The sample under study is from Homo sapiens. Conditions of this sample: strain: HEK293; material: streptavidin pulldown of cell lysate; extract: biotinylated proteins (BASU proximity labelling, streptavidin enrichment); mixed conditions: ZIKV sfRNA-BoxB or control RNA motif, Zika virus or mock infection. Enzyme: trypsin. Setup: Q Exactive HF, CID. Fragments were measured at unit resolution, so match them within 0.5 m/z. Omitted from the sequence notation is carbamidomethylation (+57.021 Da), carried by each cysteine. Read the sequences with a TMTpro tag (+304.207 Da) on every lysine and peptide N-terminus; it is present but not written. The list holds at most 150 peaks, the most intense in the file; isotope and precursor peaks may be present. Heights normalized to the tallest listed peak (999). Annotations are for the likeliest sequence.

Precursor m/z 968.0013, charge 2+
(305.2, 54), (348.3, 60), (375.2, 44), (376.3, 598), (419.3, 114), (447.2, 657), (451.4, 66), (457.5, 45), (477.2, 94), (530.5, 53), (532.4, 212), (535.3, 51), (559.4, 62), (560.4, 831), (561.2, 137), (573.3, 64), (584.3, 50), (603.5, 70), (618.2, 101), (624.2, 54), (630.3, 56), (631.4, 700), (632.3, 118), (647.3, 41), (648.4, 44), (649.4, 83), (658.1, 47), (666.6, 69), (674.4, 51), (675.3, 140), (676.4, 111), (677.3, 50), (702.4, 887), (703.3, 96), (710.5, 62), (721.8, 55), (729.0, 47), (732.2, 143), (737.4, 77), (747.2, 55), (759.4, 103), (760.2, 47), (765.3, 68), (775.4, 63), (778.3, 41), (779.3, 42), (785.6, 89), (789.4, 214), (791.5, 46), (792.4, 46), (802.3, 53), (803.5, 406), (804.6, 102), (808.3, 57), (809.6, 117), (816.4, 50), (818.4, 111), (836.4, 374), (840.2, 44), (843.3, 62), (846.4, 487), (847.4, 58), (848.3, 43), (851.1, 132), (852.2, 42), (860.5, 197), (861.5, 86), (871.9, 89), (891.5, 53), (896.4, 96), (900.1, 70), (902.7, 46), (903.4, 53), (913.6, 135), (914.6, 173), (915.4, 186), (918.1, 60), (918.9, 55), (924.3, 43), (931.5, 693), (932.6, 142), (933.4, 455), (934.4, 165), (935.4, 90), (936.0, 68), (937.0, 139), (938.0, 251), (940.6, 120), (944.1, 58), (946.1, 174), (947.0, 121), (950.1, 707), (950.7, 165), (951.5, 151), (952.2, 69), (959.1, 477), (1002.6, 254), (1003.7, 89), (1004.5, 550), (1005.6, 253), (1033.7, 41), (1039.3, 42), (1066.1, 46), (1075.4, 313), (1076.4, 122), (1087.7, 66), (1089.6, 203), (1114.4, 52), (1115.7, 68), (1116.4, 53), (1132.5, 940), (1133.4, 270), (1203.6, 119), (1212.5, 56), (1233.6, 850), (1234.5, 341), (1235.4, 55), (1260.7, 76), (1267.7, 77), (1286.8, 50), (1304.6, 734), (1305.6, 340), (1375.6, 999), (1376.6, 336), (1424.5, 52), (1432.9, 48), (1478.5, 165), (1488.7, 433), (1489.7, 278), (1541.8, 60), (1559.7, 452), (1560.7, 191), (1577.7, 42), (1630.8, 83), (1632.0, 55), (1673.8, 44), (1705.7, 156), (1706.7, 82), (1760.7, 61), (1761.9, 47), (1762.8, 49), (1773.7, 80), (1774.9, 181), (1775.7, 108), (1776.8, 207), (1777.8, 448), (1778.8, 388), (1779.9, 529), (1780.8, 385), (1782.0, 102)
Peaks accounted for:
| m/z | ion |
|---|---|
| 447.2 | y5 |
| 561.2 | y7 +GG |
| 618.2 | y8 +G |
| 675.3 | y9 +G |
| 732.2 | y10 +G |
| 789.4 | y11 +G |
| 846.4 | y12 +G |
| 933.4 | y13 +S |
| 1004.5 | y14 +A |
| 1075.4 | y15 +A |
| 1132.5 | y16 +G |
| 1233.6 | y17 +T |
| 1304.6 | y18 +A |
| 1375.6 | y19 +A |
| 1488.7 | y20 +L |
| 1559.7 | y21 +A |
| 376.3 | b1 +A |
| 560.4 | b3 +AL |
| 631.4 | b4 +A |
| 702.4 | b5 +A |
| 803.5 | b6 +T |
| 860.5 | b7 +G |
| 931.5 | b8 +A |
| 1002.6 | b9 +A |
| 1089.6 | b10 +S |
| 1203.6 | b12 +GG |
| 1260.7 | b13 +G |
| 1673.8 | b20 |
| 1760.7 | b21 +S |
| 915.4 | y13-H2O |
| 1114.4 | y16-H2O |
| 1541.8 | y21-H2O |
| 785.6 | b6-H2O |
| 913.6 | b8-H2O |
| 348.3 | a1 |
| 419.3 | a2 |
| 532.4 | a3 |
| 603.5 | a4 |
| 674.4 | a5 |
| 775.4 | a6 |
| 959.1 | parent-H2O^2 |
| 632.3 | b4 13C |
| 703.3 | b5 13C |
| 804.6 | b6 13C |
| 847.4 | y12 13C |
| 861.5 | b7 13C |
| 932.6 | b8 13C |
| 934.4 | y13 13C |
| 1003.7 | b9 13C |
| 1005.6 | y14 13C |
| 1076.4 | y15 13C |
| 1133.4 | y16 13C |
| 1234.5 | y17 13C |
| 1305.6 | y18 13C |
| 1376.6 | y19 13C |
| 1489.7 | y20 13C |
| 1560.7 | y21 13C |
| 1761.9 | b21 13C |
Ranking: {"AALAATGAASGGGGGGGGAGSR": 0.99}
PTMs: only the fixed ones; Formula: C71[13C]7H132N26[15N]2O29; Theoretical neutral mass: 1933.9891 Da; From protein: Coiled-coil domain-containing protein 85C (CCDC85C, A6NKD9); Position in protein: 156-177; Observed mass: 1933.988 Da